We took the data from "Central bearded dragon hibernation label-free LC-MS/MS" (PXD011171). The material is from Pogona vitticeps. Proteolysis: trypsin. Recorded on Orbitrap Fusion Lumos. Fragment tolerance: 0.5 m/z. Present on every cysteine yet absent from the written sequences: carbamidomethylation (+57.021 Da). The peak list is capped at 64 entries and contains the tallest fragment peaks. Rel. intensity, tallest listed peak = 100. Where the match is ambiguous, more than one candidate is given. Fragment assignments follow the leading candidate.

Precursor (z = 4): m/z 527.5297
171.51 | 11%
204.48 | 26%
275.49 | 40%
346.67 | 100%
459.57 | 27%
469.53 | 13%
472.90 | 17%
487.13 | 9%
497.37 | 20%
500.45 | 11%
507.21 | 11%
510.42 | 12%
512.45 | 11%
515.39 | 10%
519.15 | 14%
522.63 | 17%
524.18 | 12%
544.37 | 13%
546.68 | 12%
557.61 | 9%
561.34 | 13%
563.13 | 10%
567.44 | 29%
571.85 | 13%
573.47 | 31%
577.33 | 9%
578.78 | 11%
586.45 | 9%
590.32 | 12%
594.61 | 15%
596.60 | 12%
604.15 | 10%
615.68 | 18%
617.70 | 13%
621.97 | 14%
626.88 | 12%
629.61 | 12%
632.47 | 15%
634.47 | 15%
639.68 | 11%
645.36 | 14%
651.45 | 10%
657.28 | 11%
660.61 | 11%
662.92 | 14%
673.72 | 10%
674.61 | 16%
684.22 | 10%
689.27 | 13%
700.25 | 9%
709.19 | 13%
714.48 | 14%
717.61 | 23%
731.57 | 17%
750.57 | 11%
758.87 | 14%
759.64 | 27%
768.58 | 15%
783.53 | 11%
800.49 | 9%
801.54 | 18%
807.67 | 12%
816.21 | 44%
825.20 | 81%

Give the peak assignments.
204.48 [y2 +GK] | 275.49 [y3 +A] | 346.67 [y4 +A] | 459.57 [y5 +I] | 573.47 [y6 +N] | 674.61 [y7 +T] | 731.57 [y8 +G] | 689.27 [b12^2] | 825.20 [b15^2 +GTN] | 816.21 [b15-H2O^2] | 717.61 [b13^2 or y14-H2O^2]

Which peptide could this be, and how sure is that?
* AVNQDKKNMLFSGTNIAAGK 99%

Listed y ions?
y2, y3, y4, y5, y6, y7 and y8.

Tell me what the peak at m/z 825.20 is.
m/z 825.20 corresponds to b15^2, i.e. the first 15 residues (AVNQDKKNMLFSGTN), charge 2+.